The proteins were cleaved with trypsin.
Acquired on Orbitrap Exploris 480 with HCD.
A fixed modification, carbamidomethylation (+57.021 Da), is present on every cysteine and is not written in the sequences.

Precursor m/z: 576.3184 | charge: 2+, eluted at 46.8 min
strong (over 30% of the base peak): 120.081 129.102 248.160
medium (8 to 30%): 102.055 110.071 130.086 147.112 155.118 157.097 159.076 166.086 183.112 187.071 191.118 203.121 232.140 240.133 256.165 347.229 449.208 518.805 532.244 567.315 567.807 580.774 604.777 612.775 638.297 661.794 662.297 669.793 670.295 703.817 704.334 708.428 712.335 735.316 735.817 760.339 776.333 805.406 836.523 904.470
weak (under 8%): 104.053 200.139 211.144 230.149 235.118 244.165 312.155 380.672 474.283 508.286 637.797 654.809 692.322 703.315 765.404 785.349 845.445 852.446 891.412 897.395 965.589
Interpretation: DAEKTFIVTK, confident
Mods: none
Elemental formula: C52H86N12O17
Theoretical neutral mass: 1150.6234 Da
Precursor error: -1.0 ppm
Explained intensity: 42%
Bond coverage: 8 of 9
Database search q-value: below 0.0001
Protein match: Aminotransferase class I/II-fold pyridoxal phosphate-dependent enzyme (DW712_12565, A0A139KR80)
Location: 331-340
Observed mass: 1150.622 Da
Order not fixed by the main ion series: T5-F6
Annotation:
129.102	y1-H2O
120.081	immonium F
248.160	y2
147.112	y1
567.807	p-NH3 2+
708.428	y6
159.076	a2
187.071	b2
836.523	y7
102.055	immonium E
805.406	b7
130.086	y1-NH3
347.229	y3
567.315	p-H2O 2+
518.805	y9 2+
904.470	b8
230.149	y2-H2O
692.322	b6
474.283	y8-H2O 2+
Probably mixed in: GVVM(ox)NPVDHPMGGGEGR/3 at m/z 575.60, with b2 157.097, y2 232.140, b3 256.165, y6 532.244, y8 760.339, y9 897.395